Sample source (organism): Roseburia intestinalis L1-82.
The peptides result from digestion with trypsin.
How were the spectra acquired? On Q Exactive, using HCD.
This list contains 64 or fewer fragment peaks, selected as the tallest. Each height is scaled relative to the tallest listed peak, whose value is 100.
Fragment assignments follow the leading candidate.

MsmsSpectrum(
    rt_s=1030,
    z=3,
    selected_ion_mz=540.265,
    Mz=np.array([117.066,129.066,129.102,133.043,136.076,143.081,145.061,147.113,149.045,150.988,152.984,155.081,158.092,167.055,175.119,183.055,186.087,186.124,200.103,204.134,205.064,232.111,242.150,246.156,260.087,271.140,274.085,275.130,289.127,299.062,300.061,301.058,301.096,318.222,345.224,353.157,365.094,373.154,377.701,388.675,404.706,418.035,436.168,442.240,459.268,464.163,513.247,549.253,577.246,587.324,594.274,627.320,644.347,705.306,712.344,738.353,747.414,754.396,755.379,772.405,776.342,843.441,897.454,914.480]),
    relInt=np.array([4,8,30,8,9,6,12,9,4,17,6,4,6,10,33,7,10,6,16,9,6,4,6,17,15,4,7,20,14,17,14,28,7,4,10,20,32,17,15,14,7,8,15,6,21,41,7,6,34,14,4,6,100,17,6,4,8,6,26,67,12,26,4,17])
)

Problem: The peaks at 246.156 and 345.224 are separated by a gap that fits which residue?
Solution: The spacing of 99.068 matches valine (V), whose residue mass is 99.068.

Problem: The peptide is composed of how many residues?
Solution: Length: 15 residues.

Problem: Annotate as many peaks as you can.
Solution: 175.12 = y1 +R; 246.16 = y2 +A; 345.22 = y3 +V; 459.27 = y4 +N; 587.32 = y5 +Q; 644.35 = y6 +G; 772.41 = y7 +Q; 843.44 = y8 +A; 914.48 = y9 +A; 205.06 = b2 +M[+15.9949]G; 365.09 = b3 +C[+57.0215]; 464.16 = b4 +V; 577.25 = b5 +I; 705.31 = b6 +Q; 776.34 = b7 +A; 158.09 = y1-NH3; 442.24 = y4-NH3; 627.32 = y6-NH3; 755.38 = y7-NH3; 897.45 = y9-NH3; 301.10 = b3-CH4SO; 513.25 = b5-CH4SO; 712.34 = b7-CH4SO; 436.17 = a4; 549.25 = a5; 143.08 = AA internal; 186.09 = QG internal; 200.10 = QA internal; 242.15 = IQ internal; 271.14 = QAA internal; 133.04 = immonium C(cam)

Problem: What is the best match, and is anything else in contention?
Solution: M[+15.9949]GC[+57.0215]VIQAAQGQNVAR (99%)

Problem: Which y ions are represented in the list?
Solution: y1, y2, y3, y4, y5, y6, y7, y8 and y9.

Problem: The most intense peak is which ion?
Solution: The peak at m/z 644.347 belongs to y6, i.e. the last 6 residues (GQNVAR), charge 1+.